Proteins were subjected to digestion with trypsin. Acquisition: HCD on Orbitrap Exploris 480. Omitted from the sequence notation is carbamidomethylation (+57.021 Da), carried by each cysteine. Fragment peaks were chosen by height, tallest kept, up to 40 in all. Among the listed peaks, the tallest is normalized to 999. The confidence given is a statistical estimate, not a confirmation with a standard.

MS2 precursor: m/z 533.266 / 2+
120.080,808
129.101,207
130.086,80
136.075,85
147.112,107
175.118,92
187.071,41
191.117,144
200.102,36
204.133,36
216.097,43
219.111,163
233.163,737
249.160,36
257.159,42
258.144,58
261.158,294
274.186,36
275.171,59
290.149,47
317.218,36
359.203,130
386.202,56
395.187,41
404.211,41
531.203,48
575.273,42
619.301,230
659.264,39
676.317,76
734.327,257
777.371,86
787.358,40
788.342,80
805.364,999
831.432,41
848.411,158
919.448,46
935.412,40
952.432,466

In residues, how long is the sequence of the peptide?
Residue count: 9.

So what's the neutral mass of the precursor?
1064.517 Da, i.e. (m/z − 1.00728) × 2.

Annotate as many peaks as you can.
{"147.112": "y1 +K", "275.171": "y2 +Q", "404.211": "y3 +E", "619.301": "y5 +SQ", "734.327": "y6 +D", "805.364": "y7 +A", "952.432": "y8 +F", "261.158": "b2 +IF", "129.101": "y1-H2O", "130.086": "y1-NH3", "257.159": "y2-H2O", "258.144": "y2-NH3", "386.202": "y3-H2O", "787.358": "y7-H2O", "788.342": "y7-NH3", "935.412": "y8-NH3", "233.163": "a2", "187.071": "internal AD", "191.117": "internal FA-CO", "216.097": "internal SQ", "219.111": "internal FA", "120.080": "imm(F)"}

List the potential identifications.
1) IFADSQEQK | secure